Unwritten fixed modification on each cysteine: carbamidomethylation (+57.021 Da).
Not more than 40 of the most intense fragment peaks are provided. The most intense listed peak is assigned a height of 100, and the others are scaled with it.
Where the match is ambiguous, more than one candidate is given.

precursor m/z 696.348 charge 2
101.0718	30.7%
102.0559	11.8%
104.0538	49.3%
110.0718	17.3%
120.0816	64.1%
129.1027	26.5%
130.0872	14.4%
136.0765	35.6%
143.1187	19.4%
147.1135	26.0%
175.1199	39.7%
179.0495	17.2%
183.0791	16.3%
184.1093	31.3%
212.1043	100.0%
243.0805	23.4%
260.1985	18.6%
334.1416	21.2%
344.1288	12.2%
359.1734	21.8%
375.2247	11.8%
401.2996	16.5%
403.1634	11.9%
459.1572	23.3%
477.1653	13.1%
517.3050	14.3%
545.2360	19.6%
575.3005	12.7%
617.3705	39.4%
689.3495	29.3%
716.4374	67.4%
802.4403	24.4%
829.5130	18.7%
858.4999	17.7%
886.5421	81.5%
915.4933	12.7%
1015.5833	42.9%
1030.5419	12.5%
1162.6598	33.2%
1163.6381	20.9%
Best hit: (+42.01)-SMTDLLNAEDIK (near certain)
Modifications: acetylation on the N-terminus; Theoretical neutral mass: 1390.6650 Da; Cleavages seen: 8 of 11; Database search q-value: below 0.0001; Protein match: Parvalbumin alpha (PVALB, P20472); Location: 2-13; Species: Homo sapiens; Measured neutral mass: 1390.681 Da
Peak assignments: 102.0559: a1; 104.0538: immonium M; 129.1027: y1-H2O; 130.0872: y1-NH3; 147.1135: y1; 243.0805: b2-H2O; 260.1985: y2; 334.1416: a3; 344.1288: b3-H2O; 375.2247: y3; 459.1572: b4-H2O; 477.1653: b4; 575.3005: y5; 689.3495: y6; 802.4403: y7; 1030.5419: y9

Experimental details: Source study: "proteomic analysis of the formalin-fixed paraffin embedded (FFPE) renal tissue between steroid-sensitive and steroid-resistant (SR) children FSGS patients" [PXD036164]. The sample was taken from Homo sapiens. Experimental condition: material: kidney biopsy, formalin-fixed paraffin-embedded; clinical group: focal segmental glomerulosclerosis (children). Proteolysis: trypsin. The spectra come from Q Exactive HF, and fragmentation was by HCD.